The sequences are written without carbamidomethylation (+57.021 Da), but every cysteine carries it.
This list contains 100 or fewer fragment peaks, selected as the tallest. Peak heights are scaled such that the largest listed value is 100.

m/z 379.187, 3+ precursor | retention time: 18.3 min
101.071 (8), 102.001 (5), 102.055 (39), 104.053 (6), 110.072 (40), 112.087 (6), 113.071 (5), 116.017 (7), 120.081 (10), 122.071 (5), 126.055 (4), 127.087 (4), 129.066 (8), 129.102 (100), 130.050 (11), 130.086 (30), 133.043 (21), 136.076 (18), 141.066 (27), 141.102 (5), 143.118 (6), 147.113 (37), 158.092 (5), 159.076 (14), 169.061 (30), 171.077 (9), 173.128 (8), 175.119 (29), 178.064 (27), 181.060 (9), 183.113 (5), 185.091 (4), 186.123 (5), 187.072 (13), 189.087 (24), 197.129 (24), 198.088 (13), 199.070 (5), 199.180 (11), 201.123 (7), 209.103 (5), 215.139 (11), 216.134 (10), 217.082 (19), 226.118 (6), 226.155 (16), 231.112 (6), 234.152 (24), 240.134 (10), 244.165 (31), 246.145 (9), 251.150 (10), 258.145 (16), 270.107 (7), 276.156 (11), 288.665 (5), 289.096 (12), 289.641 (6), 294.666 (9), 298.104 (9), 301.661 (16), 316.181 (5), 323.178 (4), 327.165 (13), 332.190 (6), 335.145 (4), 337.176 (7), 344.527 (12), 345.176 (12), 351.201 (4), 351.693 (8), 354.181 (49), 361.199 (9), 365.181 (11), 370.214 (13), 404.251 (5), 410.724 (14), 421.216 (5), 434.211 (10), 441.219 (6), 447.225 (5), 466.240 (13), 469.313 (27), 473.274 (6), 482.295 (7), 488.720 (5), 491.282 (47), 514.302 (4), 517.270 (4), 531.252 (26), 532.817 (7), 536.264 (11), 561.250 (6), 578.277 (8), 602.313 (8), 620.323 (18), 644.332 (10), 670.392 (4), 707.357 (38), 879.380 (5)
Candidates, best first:
1. EGELSESKEK (confidence 99%)
Chemical formula: C46H78N12O21; Calculated monoisotopic mass: 1134.5404 Da; Matched intensity: 40%; Bond coverage: 8 of 9; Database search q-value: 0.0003; Observed mass: 1134.539 Da; Order taken from the database: E1-G2
Assigned peaks: {"102.055": "a1", "129.102": "y1-H2O", "130.086": "y1-NH3", "147.113": "y1", "159.076": "a2", "169.061": "b2-H2O", "187.072": "b2", "246.145": "y4^2+", "258.145": "y2-H2O", "276.156": "y2", "298.104": "b3-H2O", "301.661": "y5-H2O^2+", "345.176": "y6-H2O^2+", "354.181": "y6^2+", "404.251": "y3", "410.724": "y7^2+", "466.240": "y8-H2O^2+", "473.274": "y4-H2O", "491.282": "y4", "602.313": "y5-H2O", "620.323": "y5", "707.357": "y6"}

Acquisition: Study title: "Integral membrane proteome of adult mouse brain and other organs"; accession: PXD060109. Derived from Mus musculus. Protein cleavage by trypsin.